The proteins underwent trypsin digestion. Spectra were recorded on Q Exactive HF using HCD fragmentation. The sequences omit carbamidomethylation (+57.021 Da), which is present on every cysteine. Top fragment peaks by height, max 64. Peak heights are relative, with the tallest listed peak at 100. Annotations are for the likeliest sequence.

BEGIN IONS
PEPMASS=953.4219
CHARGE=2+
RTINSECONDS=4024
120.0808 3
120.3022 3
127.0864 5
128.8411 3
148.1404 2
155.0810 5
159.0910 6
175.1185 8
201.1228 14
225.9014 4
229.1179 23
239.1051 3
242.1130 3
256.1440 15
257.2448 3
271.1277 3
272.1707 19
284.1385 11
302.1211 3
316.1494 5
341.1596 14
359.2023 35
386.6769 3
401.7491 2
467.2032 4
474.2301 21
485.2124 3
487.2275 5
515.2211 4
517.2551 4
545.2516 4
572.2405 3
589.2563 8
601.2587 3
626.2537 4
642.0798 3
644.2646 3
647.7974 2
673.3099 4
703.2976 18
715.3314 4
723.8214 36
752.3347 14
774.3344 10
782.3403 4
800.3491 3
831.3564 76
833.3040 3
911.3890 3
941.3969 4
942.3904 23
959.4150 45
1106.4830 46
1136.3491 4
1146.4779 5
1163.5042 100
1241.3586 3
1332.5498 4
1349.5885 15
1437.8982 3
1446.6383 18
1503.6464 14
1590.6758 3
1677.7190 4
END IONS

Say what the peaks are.
y(1) 175.1185, y(2) 272.1707, y(3) 359.2023, y(4) 474.2301, y(5) 589.2563, y(6) 703.2976, y(7) 774.3344, y(8) 831.3564, y(9) 959.4150, y(10) 1106.4830, y(11) 1163.5042, y(12) 1349.5885, y(13) 1446.6383, y(13)^2+ 723.8214, y(14) 1503.6464, y(14)^2+ 752.3347, y(15) 1590.6758, y(16) 1677.7190, b(2) 229.1179, b(3) 316.1494, b(8) 800.3491, y(9)-H2O 941.3969, y(9)-NH3 942.3904, y(11)-NH3 1146.4779, y(12)-NH3 1332.5498, b(8)-H2O 782.3403, a(2) 201.1228, int(GP-CO) 127.0864, int(GP) 155.0810, int(SGP) 242.1130, int(PW-CO) 256.1440, int(PW) 284.1385, int(GPW) 341.1596, int(PWGFQG) 673.3099, imm. F 120.0808, imm. W 159.0910

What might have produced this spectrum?
* VESSGPWGFQGANDDSPR [99%]

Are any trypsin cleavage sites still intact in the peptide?
No.